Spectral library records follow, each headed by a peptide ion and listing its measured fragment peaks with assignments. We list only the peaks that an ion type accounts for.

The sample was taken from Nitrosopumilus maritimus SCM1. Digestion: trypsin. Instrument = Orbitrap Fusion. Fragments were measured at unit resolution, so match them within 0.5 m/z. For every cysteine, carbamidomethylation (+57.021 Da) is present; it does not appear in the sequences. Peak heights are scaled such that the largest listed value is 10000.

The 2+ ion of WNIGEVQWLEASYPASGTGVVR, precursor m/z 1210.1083
175.03: 945 (y1)
284.16: 836 (b2-17)
301.17: 4055 (b2)
373.12: 660 (y3)
414.24: 1589 (b3)
588.51: 1155 (y6)
600.30: 1469 (b5)
675.41: 956 (y7)
682.35: 1202 (b6-17)
683.51: 661 (b6-17 iso1)
699.46: 1322 (b6)
746.44: 823 (y8)
810.43: 698 (b7-17)
827.43: 2146 (b7)
828.44: 831 (b7 iso1)
843.52: 10000 (y9)
844.51: 4285 (y9 iso1)
985.55: 925 (a8)
1006.55: 3718 (y10)
1007.55: 1740 (y10 iso1)
1013.51: 1514 (b8)
1093.57: 4653 (y11)
1094.65: 1755 (y11 iso1)
1126.70: 1131 (b9)
1164.64: 5620 (y12)
1276.79: 696 (y13-17)
1293.70: 6079 (y13)
1294.59: 2812 (y13 iso1)
1406.76: 5010 (y14)
1407.83: 3850 (y14 iso1)
1592.85: 4114 (y15)
1593.80: 4214 (y15 iso1)
1703.86: 1082 (y16-17)
1720.91: 2820 (y16)
1721.84: 2172 (y16 iso1)
1819.87: 1170 (y17)
1821.04: 756 (y17 iso1)
Match probability: 0.99

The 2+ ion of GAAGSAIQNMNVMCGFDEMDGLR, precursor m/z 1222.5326
175.17: 1550 (y1)
257.16: 652 (b4)
326.16: 950 (b5-18)
344.23: 871 (b5)
345.28: 5425 (y3)
397.20: 3486 (b6-18)
398.30: 637 (b6-18 iso1)
415.23: 2625 (b6)
460.27: 1560 (y4)
500.34: 1241 (a7)
510.37: 2712 (b7-18)
511.17: 677 (b7-18 iso1)
528.24: 1893 (b7)
591.38: 1396 (y5)
638.34: 660 (b8-18)
656.35: 666 (b8)
720.39: 2720 (y6)
753.40: 762 (b9-17)
770.47: 974 (b9)
835.41: 2184 (y7)
884.43: 630 (b10-17)
901.52: 1100 (b10)
982.49: 961 (y8)
998.45: 707 (b11-17)
1039.50: 5610 (y9)
1040.50: 1874 (y9 iso1)
1097.42: 740 (b12-17)
1098.57: 622 (b12-17 iso1)
1114.59: 1215 (b12)
1199.53: 5249 (y10)
1200.58: 2472 (y10 iso1)
1330.58: 10000 (y11)
1331.60: 5054 (y11 iso1)
1429.63: 3240 (y12)
1430.68: 1432 (y12 iso1)
1543.66: 4185 (y13)
1544.67: 2913 (y13 iso1)
1674.66: 1819 (y14)
1675.76: 1432 (y14 iso1)
1788.77: 3276 (y15)
1789.72: 1891 (y15 iso1)
1899.80: 1198 (y16-17)
1916.82: 2206 (y16)
1917.86: 1726 (y16 iso1)
Match probability: 0.99